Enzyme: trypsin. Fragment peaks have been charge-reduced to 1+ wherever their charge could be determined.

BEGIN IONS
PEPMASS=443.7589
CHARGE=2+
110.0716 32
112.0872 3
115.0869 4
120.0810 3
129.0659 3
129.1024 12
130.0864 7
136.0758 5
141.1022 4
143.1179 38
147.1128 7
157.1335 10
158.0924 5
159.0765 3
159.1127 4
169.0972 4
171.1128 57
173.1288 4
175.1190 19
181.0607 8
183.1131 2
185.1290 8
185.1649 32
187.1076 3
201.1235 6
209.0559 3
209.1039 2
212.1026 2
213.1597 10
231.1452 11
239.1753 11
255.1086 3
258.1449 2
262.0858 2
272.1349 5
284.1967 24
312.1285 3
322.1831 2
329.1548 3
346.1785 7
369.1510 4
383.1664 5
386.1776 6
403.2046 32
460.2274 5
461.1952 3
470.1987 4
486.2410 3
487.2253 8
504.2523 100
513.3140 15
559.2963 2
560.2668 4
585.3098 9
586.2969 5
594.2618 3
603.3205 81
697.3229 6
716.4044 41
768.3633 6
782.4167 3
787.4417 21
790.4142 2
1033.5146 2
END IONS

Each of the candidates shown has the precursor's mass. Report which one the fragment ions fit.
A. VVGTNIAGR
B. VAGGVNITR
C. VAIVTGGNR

C, peptide VAIVTGGNR. Compare the matched b and y ions: 2 for A, 4 for B and 8 for C.

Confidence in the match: 99%
Labelled peaks: 112.0872 [imm(R-NH3)] | 143.1179 [a2] | 157.1335 [AI-CO internal] | 158.0924 [y1-NH3] | 159.0765 [TG internal] | 171.1128 [b2] | 173.1288 [VT-CO internal] | 175.1190 [y1] | 183.1131 [VT-H2O internal] | 185.1290 [AI internal] | 185.1649 [IV-CO internal] | 201.1235 [VT internal] | 213.1597 [IV internal] | 258.1449 [VTG internal] | 272.1349 [y2-NH3] | 284.1967 [b3] | 329.1548 [y3-NH3] | 386.1776 [y4-NH3] | 403.2046 [y4] | 486.2410 [y5-H2O] | 487.2253 [y5-NH3] | 504.2523 [y5] | 585.3098 [y6-H2O] | 586.2969 [y6-NH3] | 603.3205 [y6] | 716.4044 [y7] | 787.4417 [y8]